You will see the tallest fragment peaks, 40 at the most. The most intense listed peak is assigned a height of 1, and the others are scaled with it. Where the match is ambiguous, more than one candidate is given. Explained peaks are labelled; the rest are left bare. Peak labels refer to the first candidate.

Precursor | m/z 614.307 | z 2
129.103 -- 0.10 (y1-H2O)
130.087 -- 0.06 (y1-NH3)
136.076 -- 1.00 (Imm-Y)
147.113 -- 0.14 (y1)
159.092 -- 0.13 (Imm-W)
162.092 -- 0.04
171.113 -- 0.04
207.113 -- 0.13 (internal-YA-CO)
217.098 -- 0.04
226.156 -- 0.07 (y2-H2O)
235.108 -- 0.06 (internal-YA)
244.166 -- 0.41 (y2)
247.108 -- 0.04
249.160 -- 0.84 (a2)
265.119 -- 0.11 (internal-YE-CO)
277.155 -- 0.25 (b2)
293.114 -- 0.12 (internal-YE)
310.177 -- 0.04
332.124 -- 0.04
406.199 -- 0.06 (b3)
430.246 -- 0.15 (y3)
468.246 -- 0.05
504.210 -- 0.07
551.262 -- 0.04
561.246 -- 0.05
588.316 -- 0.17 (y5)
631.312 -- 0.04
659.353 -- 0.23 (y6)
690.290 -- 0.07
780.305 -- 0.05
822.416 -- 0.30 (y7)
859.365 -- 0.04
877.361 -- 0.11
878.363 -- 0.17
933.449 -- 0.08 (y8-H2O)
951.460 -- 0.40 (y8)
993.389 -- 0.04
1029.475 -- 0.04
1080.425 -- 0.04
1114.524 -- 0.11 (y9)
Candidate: LYEYAGTWPK (prob. 99%)
Elemental formula: C60H82N12O16; Calculated mass: 1226.5972 Da; Bonds covered: 8 of 9; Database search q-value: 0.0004; Termini: one end was not made by the enzyme; Order not fixed by the main ion series: G6-T7

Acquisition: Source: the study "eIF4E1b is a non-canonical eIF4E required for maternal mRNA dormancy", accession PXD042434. The sample comes from Danio rerio. Enzyme: trypsin. Spectra were acquired by HCD fragmentation.